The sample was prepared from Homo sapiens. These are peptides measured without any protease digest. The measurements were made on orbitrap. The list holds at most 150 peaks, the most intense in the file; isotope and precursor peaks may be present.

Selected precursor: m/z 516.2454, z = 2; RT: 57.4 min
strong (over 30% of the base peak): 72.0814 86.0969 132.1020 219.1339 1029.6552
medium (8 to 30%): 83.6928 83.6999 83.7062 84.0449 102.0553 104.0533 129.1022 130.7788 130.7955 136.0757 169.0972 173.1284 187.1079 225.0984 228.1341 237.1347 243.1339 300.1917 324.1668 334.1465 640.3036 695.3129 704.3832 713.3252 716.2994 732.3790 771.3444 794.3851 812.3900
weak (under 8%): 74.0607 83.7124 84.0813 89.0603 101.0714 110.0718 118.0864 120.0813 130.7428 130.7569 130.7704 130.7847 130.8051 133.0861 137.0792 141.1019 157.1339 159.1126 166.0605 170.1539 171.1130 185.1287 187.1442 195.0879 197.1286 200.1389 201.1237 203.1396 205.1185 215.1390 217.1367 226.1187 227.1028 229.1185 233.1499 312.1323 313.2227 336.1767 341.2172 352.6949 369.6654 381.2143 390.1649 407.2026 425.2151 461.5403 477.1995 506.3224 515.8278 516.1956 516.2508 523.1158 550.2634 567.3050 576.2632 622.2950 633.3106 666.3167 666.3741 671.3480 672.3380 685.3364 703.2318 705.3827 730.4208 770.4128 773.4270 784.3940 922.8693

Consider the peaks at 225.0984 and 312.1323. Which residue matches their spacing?
Gap 87.0339: serine (S), residue mass 87.0320.

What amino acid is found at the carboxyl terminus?
L/I = leucine or isoleucine.

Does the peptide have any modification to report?
No, there is none to report.

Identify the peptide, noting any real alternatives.
SHSITNMEI, 99%

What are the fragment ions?
T immonium	74.0607
E-H2O immonium	84.0449
L/I immonium	86.0969
E immonium	102.0553
M immonium	104.0533
H immonium	110.0718
y1	132.1020
b2	225.0984
y2-H2O	243.1339
b3	312.1323
b4-H2O	407.2026
b4	425.2151
b6-H2O	622.2950
b6	640.3036
b7	771.3444
Apparently also in the isolation window: VHSPEYVSL, 2+, precursor 515.76. Ions: y2 219.1339, b2 237.1347, b3 324.1668, b5 550.2634, b6 713.3252, b7 812.3900